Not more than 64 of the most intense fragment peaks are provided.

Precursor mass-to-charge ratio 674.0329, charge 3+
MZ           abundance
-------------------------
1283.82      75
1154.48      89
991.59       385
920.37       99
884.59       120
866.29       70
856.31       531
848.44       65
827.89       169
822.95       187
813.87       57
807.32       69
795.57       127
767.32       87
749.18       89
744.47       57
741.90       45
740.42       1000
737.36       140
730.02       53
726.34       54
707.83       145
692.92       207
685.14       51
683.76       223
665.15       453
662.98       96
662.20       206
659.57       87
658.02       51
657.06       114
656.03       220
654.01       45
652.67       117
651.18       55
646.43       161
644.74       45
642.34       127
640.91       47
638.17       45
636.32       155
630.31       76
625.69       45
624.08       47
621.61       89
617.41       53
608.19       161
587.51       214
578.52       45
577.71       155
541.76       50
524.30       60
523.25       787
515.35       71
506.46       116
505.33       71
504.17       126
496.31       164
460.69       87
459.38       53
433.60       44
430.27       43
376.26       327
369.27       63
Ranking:
  [TMT6plex]-LDYWLAYETIM[Oxidation]K[TMT6plex] | 99%
PTMs: a TMT 6/10/11-plex tag on the N-terminus, oxidation on M11 and a TMT 6/10/11-plex tag on K12; Calculated monoisotopic mass: 2019.0793 Da; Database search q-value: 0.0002; Protein: L-gulonolactone oxidase (Gulo, P58710); Organism: Mus musculus; Precursor neutral mass: 2019.077 Da; Order taken from the database: L1-W4
Annotation:
y4++: 369.27
y1: 376.26
a2: 430.27
b5++: 460.69
b6++: 496.31
y6-H2O++: 506.46
y6++: 515.35
y2: 523.25
y2 iso1: 524.30
y7-H2O++: 541.76
b7++: 577.71
y3: 636.32
b8++: 642.34
b9-H2O++: 683.76
b9++: 692.92
y4: 737.36
b10-H2O++: 740.42
b4: 807.32
b11-H2O++: 813.87
b11++: 822.95
y5-H2O: 848.44
y5: 866.29
b5: 920.37
b6: 991.59
b7: 1154.48

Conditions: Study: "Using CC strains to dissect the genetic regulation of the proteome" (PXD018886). The sample comes from Mus musculus. The sample: material: liver; strain: Collaborative Cross inbred strains (mixed); mixed: 10 Collaborative Cross mice of both sexes plus pooled reference channel. For digestion, trypsin was used. The peptide ions were fragmented by CID; the mass spectrometer was Orbitrap Fusion Lumos. Fragment tolerance: 0.5 m/z.